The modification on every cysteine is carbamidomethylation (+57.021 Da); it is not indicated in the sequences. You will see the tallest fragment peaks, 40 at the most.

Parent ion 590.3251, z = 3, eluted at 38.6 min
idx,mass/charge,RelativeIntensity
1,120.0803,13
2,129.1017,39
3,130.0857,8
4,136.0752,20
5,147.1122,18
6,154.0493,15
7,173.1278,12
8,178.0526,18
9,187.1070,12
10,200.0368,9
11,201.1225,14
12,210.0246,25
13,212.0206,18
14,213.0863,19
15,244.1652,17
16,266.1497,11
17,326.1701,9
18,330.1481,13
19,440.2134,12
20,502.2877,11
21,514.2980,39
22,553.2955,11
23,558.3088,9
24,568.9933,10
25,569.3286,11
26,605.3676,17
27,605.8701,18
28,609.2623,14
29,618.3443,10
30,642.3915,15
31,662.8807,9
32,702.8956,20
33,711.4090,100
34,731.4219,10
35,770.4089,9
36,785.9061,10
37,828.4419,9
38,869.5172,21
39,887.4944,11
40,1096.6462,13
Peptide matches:
#1 ISM[Oxidation]PDLNLNLKGPNVK | very strong, 99%
Elemental formula: C77H133N21O24S
Theoretical neutral mass: 1767.9553 Da
Precursor mass error: -1.0 ppm
Share of listed intensity explained: 64%
Bond coverage: 10 of 15
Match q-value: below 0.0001
From protein: AHNAK nucleoprotein (Ahnak, E9Q616)
Location: 2947-2962
Protein's organism: Mus musculus
What each peak is: 129.1017 y1-H2O, 130.0857 y1-NH3, 147.1122 y1, 173.1278 a2, 201.1225 b2, 213.0863 internal PD, 326.1701 internal PDL, 330.1481 b3-H2O, 440.2134 internal PDLN, 514.2980 y5, 553.2955 internal PDLNL, 568.9933 precursor-CH4SO³⁺, 569.3286 precursor-CH4SO³⁺ M+1, 605.3676 y11²⁺, 605.8701 y11²⁺ M+1, 642.3915 y6, 662.8807 y12²⁺, 702.8956 y13-NH3²⁺, 711.4090 y13²⁺, 828.4419 y15²⁺, 869.5172 y8, 1096.6462 y10

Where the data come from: Derived from Mus musculus. Sample conditions: material: keratinocytes; genotype: Cre-inducible TurboID-MAP3K1 transgenic. The peptides result from digestion with trypsin. Setup: Orbitrap Eclipse, HCD.